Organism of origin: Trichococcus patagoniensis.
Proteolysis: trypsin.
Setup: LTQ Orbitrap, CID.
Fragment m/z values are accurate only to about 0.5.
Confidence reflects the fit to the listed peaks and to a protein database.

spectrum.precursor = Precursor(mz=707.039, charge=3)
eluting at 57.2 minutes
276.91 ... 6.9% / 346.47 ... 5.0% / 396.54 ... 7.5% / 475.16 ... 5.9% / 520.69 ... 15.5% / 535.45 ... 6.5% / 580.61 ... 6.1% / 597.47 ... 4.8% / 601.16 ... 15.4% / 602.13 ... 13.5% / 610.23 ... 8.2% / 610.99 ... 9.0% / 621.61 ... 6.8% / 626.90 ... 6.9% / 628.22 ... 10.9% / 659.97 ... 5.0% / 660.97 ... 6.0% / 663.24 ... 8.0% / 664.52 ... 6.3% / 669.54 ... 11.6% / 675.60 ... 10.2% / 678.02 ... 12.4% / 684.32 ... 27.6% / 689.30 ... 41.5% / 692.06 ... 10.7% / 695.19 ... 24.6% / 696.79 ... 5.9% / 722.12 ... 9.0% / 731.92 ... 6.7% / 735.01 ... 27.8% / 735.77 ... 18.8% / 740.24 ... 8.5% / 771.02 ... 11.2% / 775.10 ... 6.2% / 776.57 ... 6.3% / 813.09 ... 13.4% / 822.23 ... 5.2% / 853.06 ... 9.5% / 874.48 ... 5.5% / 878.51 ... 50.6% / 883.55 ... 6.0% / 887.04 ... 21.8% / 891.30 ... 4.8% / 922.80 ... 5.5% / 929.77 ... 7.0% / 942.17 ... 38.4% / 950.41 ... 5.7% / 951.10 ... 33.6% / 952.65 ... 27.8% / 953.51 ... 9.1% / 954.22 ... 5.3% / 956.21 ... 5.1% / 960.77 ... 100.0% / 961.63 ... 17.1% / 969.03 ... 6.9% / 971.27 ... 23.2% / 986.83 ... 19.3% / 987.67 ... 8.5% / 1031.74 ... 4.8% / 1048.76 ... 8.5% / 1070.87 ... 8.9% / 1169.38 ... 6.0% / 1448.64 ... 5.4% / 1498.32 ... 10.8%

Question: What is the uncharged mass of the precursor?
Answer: Evaluating 3 × (m/z − 1.00728) gives 2118.095 Da.

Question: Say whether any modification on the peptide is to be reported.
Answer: Yes, specifically oxidation on M16.

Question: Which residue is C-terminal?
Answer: That is lysine (K).

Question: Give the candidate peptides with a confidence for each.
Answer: {"VVTATEAVEAVSNILM[Oxidation]EAGAK": 0.99}

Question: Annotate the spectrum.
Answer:
m/z 475.16: y5
m/z 601.16: b6
m/z 610.23: y12++
m/z 735.01: y7
m/z 740.24: b15-H2O++
m/z 771.02: b8
m/z 878.51: b17-H2O++
m/z 922.80: b18++
m/z 942.17: b19-H2O++
m/z 951.10: b19++
m/z 960.77: y19++
m/z 971.27: b10
m/z 986.83: b20++

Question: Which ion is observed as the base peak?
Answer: m/z 960.77: y19++, the last 19 residues (TATEAVEAVSNILMEAGAK), charge 2+.

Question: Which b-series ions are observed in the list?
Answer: b6, b8, b10, b18, b19 and b20.

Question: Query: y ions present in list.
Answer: y5, y7, y12 and y19.